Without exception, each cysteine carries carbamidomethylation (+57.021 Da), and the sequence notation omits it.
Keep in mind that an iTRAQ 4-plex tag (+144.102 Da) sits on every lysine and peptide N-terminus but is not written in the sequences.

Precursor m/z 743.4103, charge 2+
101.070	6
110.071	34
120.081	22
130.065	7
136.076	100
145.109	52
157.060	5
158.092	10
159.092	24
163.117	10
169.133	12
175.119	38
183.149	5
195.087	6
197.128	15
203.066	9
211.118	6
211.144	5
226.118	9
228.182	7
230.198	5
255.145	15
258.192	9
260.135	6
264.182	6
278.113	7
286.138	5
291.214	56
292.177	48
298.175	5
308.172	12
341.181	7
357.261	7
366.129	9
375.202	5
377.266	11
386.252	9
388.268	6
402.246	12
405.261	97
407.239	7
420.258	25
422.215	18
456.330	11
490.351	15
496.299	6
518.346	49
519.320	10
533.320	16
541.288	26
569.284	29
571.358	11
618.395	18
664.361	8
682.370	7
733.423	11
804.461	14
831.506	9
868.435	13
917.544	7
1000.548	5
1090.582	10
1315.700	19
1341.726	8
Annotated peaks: y1 +K at 291.214 | y2 +E at 420.258 | y3 +V at 519.320 | y4 +V at 618.395 | y5 +D at 733.423 | y6 +A at 804.461 | y7 +I at 917.544 | b1 +Y at 308.172 | b2 +N at 422.215 | b3 +F at 569.284 | b4 +I at 682.370 | b6 +AD at 868.435 | y2-H2O at 402.246 | b4-H2O at 664.361 | a3 at 541.288 | int(ADV) at 286.138 | int(NFI) at 375.202 | imm F at 120.081 | imm Y at 136.076 | intact tag at 145.109
Peptide candidates: {"YNFIADVVEK": 0.99}
Explained intensity: 42%; Neutral mass: 1484.806 Da

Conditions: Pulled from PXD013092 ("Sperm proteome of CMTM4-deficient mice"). The sample material stems from Mus musculus. Sample conditions: material: sperm; itraq mix: Cmtm4 knockout and wild type. Cleaved with trypsin. Instrument: Q Exactive.